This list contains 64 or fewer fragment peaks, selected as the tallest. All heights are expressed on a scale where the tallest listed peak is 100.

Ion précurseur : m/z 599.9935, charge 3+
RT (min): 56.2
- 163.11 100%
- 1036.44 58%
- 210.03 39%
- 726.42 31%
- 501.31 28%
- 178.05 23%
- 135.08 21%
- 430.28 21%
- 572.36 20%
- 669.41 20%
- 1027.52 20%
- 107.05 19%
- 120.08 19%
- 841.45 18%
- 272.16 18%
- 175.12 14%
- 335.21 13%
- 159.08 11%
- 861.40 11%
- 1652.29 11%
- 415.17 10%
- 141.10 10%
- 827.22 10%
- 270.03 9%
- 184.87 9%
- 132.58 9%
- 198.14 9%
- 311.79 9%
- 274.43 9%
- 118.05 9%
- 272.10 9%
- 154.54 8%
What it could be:
* SALATTLLGEDGPAAALAR, 0.99
Modifications: none | Chemical formula: C77H132N22O27 | Precursor mass error: -2.5 ppm | Bond coverage: 10 of 18 | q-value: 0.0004 | Precursor neutral mass: 1796.959 Da | Residues the ladder does not order: S1-A2, A4-L8, G9-E10, A16-A18
Peaks accounted for:
- 175.12: y1
- 430.28: y4
- 501.31: y5
- 572.36: y6
- 669.41: y7
- 335.21: y7 2+
- 726.42: y8
- 841.45: y9
- 1027.52: y11
- 159.08: b2
- 272.16: b3

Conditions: The protease here was trypsin. Acquired on Q Exactive with HCD.